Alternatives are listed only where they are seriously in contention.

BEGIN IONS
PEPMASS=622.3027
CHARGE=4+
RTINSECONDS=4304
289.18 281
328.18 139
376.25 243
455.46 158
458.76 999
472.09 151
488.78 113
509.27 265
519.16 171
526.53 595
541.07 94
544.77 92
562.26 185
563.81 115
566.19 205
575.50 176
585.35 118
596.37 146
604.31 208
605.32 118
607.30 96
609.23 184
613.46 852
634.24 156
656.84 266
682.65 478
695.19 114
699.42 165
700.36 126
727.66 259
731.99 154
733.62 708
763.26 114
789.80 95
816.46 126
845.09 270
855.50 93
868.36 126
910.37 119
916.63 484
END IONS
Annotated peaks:
- y2, 289.18
- y4, 519.16
- b12(3+), 526.53
- y9(2+), 562.26
- b3, 585.35
- y5, 634.24
- b10(2+), 682.65
- b4, 699.42
- b11(2+), 731.99
- b17(3+), 733.62
- y6, 763.26
- y13(2+), 816.46
- y14(2+), 845.09
- b6, 855.50
- y7, 910.37
Likeliest peptide: [TMT6plex]-EIINVGHSFHVNFEDN[Deamidated]DNR (leaning) / [TMT6plex]-EIINVGHSFHVNFEDNDN[Deamidated]R (doubtful)
Same sequence; the site is what is uncertain.
Source protein: Carbonic anhydrase 1 (CA1, P00915)
Observed mass: 2485.182 Da

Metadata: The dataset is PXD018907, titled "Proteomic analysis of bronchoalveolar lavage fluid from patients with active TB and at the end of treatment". This sample is of Homo sapiens origin. Experimental condition: material: bronchoalveolar lavage fluid supernatant; mixed groups: active TB pretreatment and end of treatment in one TMT set; extract: albumin and IgG depleted, C18 StageTip fractionated peptides; fraction: fraction 3. Digest: trypsin. Acquisition details: instrument Orbitrap Fusion Lumos, fragmentation CID. The fragment scans are low resolution (about ±0.5 m/z).